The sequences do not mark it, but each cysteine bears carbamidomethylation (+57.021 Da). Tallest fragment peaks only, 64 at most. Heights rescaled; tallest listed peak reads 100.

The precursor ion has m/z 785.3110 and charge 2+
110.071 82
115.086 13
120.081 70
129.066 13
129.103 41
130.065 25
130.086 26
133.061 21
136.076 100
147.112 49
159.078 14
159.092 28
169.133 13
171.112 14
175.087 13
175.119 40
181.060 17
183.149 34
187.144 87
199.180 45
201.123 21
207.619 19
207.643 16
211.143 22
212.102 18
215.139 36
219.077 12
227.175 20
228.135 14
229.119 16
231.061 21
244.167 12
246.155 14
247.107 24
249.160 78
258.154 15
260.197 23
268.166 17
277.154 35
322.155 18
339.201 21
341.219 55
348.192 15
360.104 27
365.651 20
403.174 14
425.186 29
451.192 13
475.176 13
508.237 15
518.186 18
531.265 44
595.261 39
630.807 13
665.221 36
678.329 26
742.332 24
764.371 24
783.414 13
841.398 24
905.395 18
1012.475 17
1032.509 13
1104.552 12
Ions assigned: 175.119 [y1], 322.155 [y2], 508.237 [y3], 595.261 [y4], 742.332 [y5], 905.395 [y6], 518.186 [b4], 665.221 [b5], 258.154 [y2-CH4SO], 531.265 [y4-CH4SO], 678.329 [y5-CH4SO], 841.398 [y6-CH4SO], 247.107 [a2], 120.081 [F immonium], 136.076 [Y immonium], 159.092 [W immonium]
ID: [Gln->pyro-Glu]-QYENM[Oxidation]YFSWM[Oxidation]R
Estimated probability: 0.99
Modifications: cyclisation to pyroglutamate on the N-terminus, oxidation on M5 and oxidation on M10 | Backbone bonds with an ion: 7 of 10

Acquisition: Enzyme: trypsin. Peptides were fragmented with HCD and the spectra were recorded on Q Exactive.